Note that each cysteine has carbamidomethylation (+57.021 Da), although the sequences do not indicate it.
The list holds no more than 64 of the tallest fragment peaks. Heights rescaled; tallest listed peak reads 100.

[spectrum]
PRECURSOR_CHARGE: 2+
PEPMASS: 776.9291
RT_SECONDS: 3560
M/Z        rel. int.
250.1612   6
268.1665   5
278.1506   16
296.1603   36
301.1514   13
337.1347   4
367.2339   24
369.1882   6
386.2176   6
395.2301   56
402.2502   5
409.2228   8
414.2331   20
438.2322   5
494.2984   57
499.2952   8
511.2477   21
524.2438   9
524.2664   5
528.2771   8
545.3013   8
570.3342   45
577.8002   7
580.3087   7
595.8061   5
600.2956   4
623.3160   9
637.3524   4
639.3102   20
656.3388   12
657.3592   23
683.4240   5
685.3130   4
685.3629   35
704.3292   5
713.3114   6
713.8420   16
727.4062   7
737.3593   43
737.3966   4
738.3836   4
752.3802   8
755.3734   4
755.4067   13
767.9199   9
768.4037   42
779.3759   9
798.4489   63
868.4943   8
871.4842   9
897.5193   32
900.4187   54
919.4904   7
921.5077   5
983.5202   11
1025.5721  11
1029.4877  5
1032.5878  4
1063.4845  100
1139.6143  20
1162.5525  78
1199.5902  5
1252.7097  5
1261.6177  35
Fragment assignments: 301.1514 = b3; 369.1882 = y3-NH3; 386.2176 = y3; 414.2331 = b4; 499.2952 = y4; 511.2477 = b5-NH3; 528.2771 = b5; 570.3342 = y5; 639.3102 = b6-NH3; 656.3388 = b6; 685.3629 = y6; 727.4062 = a7; 737.3966 = b7-H2O; 738.3836 = b7-NH3; 755.4067 = b7; 767.9199 = prec-H2O^2; 768.4037 = prec-NH3^2; 798.4489 = y7; 868.4943 = b8; 897.5193 = y8; 983.5202 = b9; 1025.5721 = y9; 1139.6143 = y10; 1252.7097 = y11
Assignment: KGDLNQVLDALNPR [0.99]
Modified residues: none
Chemical formula: C66H113N21O22
Monoisotopic mass: 1551.8369 Da
Share of listed intensity explained: 38%
Bonds covered: 9 of 13
Stretches of unproven order: K1-D3, N12-R14

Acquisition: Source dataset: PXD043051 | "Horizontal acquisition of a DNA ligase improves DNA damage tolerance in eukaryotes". organism=Adineta vaga. Conditions of this sample: material: whole animal soluble protein extract. Peptides were produced with trypsin as the protease. The mass spectrometer used for acquisition was timsTOF Pro.